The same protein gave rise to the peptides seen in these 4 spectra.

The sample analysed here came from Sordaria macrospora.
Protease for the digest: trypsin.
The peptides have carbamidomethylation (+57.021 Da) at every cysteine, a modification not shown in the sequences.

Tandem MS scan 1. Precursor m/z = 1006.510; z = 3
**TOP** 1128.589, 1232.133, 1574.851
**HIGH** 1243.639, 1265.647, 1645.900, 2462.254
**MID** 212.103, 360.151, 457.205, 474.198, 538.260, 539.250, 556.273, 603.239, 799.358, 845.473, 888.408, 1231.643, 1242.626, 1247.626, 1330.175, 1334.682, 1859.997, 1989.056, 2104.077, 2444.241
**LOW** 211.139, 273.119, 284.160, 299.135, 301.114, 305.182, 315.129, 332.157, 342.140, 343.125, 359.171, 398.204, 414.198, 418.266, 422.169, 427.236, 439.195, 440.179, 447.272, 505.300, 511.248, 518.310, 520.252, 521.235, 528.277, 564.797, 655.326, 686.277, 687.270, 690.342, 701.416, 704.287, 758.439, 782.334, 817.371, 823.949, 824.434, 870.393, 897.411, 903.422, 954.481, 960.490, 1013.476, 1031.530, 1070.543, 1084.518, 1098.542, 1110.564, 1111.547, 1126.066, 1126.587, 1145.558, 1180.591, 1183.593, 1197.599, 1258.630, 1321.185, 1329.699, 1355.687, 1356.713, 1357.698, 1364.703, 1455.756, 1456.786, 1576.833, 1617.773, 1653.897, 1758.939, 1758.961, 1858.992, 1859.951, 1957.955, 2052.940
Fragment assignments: 305.18 (y3) | 418.27 (y4) | 505.30 (y5) | 701.42 (y7) | 758.44 (y8) | 845.47 (y9) | 960.49 (y10) | 1031.53 (y11) | 1128.59 (y12) | 564.80 (y12++) | 1265.65 (y13) | 1364.70 (y14) | 1574.85 (y16) | 1645.90 (y17) | 1758.96 (y18) | 1860.00 (y19) | 1989.06 (y20) | 2104.08 (y21) | 1126.07 (y22++) | 2462.25 (y24) | 1231.64 (y24++) | 1329.70 (y26++) | 273.12 (b3) | 360.15 (b4) | 457.21 (b5) | 556.27 (b6) | 1110.56 (y12-H2O) | 1111.55 (y12-NH3) | 1247.63 (y13-H2O) | 2444.24 (y24-H2O) | 1321.19 (y26-NH3++) | 342.14 (b4-H2O) | 343.13 (b4-NH3) | 439.20 (b5-H2O) | 440.18 (b5-NH3) | 538.26 (b6-H2O) | 539.25 (b6-NH3) | 897.41 (b9-NH3) | 332.16 (a4) | 528.28 (a6) | 212.10 (int. PN) | 284.16 (int. SPV) | 299.14 (int. NSP) | 359.17 (int. PNF) | 398.20 (int. NSPV) | 447.27 (int. PLVH) | 474.20 (int. PNFD) | 603.24 (int. PNFDE) | 704.29 (int. PNFDET)
Leading candidate: SANSPVPNFDETIAPLVHPADSGPVSIGTK (0.99)

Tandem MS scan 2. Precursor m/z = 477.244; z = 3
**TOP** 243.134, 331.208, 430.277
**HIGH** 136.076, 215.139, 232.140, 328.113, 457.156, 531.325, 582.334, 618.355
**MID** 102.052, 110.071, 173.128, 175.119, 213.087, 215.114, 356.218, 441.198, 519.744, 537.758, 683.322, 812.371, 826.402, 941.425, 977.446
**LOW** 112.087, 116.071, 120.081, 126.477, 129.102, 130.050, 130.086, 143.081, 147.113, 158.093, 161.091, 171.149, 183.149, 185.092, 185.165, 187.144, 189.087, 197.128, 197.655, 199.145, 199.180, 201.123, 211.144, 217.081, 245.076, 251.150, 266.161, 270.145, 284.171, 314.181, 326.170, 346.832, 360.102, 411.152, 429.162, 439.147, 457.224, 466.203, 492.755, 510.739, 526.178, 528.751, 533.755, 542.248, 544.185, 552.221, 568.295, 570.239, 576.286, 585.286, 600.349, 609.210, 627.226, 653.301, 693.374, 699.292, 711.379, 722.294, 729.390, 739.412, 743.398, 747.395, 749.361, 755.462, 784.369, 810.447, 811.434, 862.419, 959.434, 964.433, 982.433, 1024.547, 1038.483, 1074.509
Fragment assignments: 175.12 (y1) | 232.14 (y2) | 331.21 (y3) | 430.28 (y4) | 531.33 (y5) | 266.16 (y5++) | 618.36 (y6) | 747.40 (y7) | 862.42 (y8) | 977.45 (y9) | 1074.51 (y10) | 537.76 (y10++) | 243.13 (b2) | 356.22 (b3) | 568.30 (b5) | 683.32 (b6) | 812.37 (b7) | 158.09 (y1-NH3) | 215.11 (y2-NH3) | 314.18 (y3-NH3) | 600.35 (y6-H2O) | 729.39 (y7-H2O) | 959.43 (y9-H2O) | 528.75 (y10-H2O++) | 585.29 (y11-H2O++) | 982.43 (b9-H2O) | 215.14 (a2) | 784.37 (a7) | 161.09 (int. ST-CO) | 171.15 (int. VV-CO) | 173.13 (int. TV-CO) | 183.15 (int. LP-CO) | 185.09 (int. PD-CO) | 189.09 (int. ST) | 199.15 (int. VV) | 201.12 (int. TV) | 211.14 (int. LP) | 213.09 (int. PD) | 217.08 (int. ES) | 245.08 (int. DE) | 326.17 (int. LPD) | 328.11 (int. PDD) | 360.10 (int. DDE) | 441.20 (int. LPDD) | 457.16 (int. PDDE) | 544.19 (int. PDDES) | 112.09 (immonium R-NH3)
Leading candidate: LELPDDESTVVGR (0.99)

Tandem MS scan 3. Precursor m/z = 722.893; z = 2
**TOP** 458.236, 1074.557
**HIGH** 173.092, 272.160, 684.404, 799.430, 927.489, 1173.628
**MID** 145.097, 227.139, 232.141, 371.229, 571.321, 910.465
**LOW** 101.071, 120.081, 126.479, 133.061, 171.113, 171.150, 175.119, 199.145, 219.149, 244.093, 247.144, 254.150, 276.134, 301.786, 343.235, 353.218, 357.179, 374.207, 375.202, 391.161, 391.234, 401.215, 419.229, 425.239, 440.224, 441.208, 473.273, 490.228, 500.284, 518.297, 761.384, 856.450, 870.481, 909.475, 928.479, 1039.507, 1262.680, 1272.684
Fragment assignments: 175.12 (y1) | 232.14 (y2) | 458.24 (y4) | 571.32 (y5) | 684.40 (y6) | 799.43 (y7) | 927.49 (y8) | 1074.56 (y9) | 1173.63 (y10) | 1272.68 (y11) | 173.09 (b2) | 272.16 (b3) | 371.23 (b4) | 518.30 (b5) | 761.38 (b7) | 440.22 (y4-H2O) | 441.21 (y4-NH3) | 909.48 (y8-H2O) | 910.47 (y8-NH3) | 254.15 (b3-H2O) | 353.22 (b4-H2O) | 500.28 (b5-H2O) | 856.45 (b8-H2O) | 145.10 (a2) | 343.24 (a4) | 171.11 (int. AV) | 171.15 (int. VV-CO) | 199.15 (int. VV) | 219.15 (int. VF-CO) | 244.09 (int. QD) | 247.14 (int. VF) | 276.13 (int. FQ) | 357.18 (int. QDL) | 375.20 (int. VFQ) | 391.16 (int. FQD) | 490.23 (int. VFQD) | 101.07 (immonium Q) | 120.08 (immonium F)
Leading candidate: TAVVFQDLLPEGR (0.99)

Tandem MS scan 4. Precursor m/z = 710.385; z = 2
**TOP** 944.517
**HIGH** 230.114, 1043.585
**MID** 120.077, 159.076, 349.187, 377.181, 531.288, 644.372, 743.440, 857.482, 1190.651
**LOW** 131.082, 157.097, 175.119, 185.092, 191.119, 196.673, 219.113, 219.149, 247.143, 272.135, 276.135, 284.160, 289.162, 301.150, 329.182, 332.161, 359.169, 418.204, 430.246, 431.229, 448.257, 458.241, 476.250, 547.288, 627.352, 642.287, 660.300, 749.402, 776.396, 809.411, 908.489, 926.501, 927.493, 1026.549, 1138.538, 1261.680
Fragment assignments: 175.12 (y1) | 289.16 (y2) | 418.20 (y3) | 531.29 (y4) | 644.37 (y5) | 743.44 (y6) | 857.48 (y7) | 944.52 (y8) | 1043.59 (y9) | 1190.65 (y10) | 1261.68 (y11) | 159.08 (b2) | 230.11 (b3) | 377.18 (b4) | 476.25 (b5) | 776.40 (b8) | 272.14 (y2-NH3) | 627.35 (y5-NH3) | 926.50 (y8-H2O) | 927.49 (y8-NH3) | 1026.55 (y9-NH3) | 359.17 (b4-H2O) | 458.24 (b5-H2O) | 660.30 (b7-NH3) | 131.08 (a2) | 349.19 (a4) | 448.26 (a5) | 191.12 (int. AF-CO) | 219.11 (int. AF) | 219.15 (int. FV-CO) | 247.14 (int. FV) | 276.14 (int. GAF) | 301.15 (int. VSN)
Leading candidate: TGAFVSNVLLENR (0.99)

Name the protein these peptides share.
Uncharacterized protein (SMACR_04566, A0A8S9A3H8).

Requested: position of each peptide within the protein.
TGAFVSNVLLENR (396-408), LELPDDESTVVGR (455-467), SANSPVPNFDETIAPLVHPADSGPVSIGTK (507-536), TAVVFQDLLPEGR (560-572).

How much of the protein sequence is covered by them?
10% of the sequence (69 out of 658 residues).